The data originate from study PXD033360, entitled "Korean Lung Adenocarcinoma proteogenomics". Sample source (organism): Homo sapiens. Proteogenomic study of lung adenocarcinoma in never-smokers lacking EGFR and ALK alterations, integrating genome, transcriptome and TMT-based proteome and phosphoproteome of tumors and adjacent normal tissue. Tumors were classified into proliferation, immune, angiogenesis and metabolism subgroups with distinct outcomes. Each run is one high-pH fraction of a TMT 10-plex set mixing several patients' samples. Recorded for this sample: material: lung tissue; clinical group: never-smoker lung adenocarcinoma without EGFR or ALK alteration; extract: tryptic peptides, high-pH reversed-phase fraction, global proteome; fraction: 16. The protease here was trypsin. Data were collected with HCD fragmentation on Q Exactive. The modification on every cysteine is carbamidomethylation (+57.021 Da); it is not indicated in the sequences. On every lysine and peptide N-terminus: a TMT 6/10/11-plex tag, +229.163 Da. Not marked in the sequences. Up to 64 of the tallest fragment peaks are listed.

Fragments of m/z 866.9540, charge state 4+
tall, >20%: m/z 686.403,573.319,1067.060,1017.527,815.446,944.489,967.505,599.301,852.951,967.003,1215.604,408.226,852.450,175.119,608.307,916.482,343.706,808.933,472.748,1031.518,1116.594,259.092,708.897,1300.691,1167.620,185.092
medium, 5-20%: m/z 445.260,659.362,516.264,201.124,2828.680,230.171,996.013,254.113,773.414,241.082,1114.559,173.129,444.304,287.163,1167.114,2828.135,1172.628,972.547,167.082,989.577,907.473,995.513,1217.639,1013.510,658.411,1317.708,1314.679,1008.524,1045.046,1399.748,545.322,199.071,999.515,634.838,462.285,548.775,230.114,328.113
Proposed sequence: SQQIEESTTVVTTQSAEVGAAETTLTELRR
ID confidence: secure
Lower-ranked matches: none found
Modified residues: only the fixed ones
Chemical formula: C141[13C]4H247N40[15N]O56
Calculated mass: 3463.7845 Da
Explained intensity: 77%
Bond coverage: 20 of 29
Protein match: Keratin, type I cytoskeletal 18 (KRT18, P05783)
Position in protein: 272-301
Species: Homo sapiens
Termini: one end was not made by the enzyme
Annotation:
int. TV-CO	173.13
y1	175.12
int. TV	201.12
int. TQ	230.11
tag ion	230.17
int. EE-H2O	241.08
int. EE	259.09
y3	444.30
b2	445.26
a3	545.32
b3	573.32
a4	658.41
y12++	659.36
b4	686.40
y13++	708.90
y14++	773.41
y15++	808.93
b5	815.45
y16++	852.45
y16++ 13C	852.95
y17-H2O++	907.47
y17++	916.48
b6	944.49
y18++	967.00
y18++ 13C	967.51
y8-NH3	972.55
y8	989.58
y19-H2O++	1008.52
b7-H2O	1013.51
y19++	1017.53
b7	1031.52
y20++	1067.06
b8-H2O	1114.56
y21++	1116.59
y22++	1167.11
y22++ 13C	1167.62
y10-NH3	1172.63
b9-H2O	1215.60
y23++	1217.64
y12-NH3	1300.69
b10-H2O	1314.68
y12	1317.71
y13-NH3	1399.75